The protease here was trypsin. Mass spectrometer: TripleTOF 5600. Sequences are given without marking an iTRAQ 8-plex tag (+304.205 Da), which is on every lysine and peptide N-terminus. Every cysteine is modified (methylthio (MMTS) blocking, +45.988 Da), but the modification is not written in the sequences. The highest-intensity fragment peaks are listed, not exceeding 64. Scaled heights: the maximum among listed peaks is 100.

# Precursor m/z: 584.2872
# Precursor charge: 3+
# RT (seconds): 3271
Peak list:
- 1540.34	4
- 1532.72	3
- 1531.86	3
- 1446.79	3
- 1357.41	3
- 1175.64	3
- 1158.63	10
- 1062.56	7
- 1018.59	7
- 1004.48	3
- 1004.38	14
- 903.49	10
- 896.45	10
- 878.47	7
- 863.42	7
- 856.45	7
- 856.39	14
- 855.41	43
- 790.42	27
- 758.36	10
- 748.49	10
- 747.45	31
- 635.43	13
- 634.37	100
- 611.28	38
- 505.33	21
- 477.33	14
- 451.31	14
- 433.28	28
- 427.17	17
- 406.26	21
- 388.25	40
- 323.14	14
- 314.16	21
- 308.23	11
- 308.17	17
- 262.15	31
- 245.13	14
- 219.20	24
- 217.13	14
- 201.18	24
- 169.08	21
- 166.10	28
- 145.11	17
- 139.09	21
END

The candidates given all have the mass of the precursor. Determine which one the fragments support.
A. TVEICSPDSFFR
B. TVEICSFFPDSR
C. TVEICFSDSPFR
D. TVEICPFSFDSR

The answer is D. The counts of b and y ions that match are 7 for A, 8 for B, 7 for C and 10 for D.

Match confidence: 99%
Ion assignments: {"245.13": "y_2-NH3", "262.15": "y_2", "406.26": "b_1", "477.33": "a_2", "505.33": "b_2", "611.28": "y_5", "634.37": "b_3", "747.45": "b_4", "758.36": "y_6", "855.41": "y_7", "896.45": "b_5", "1004.38": "y_8"}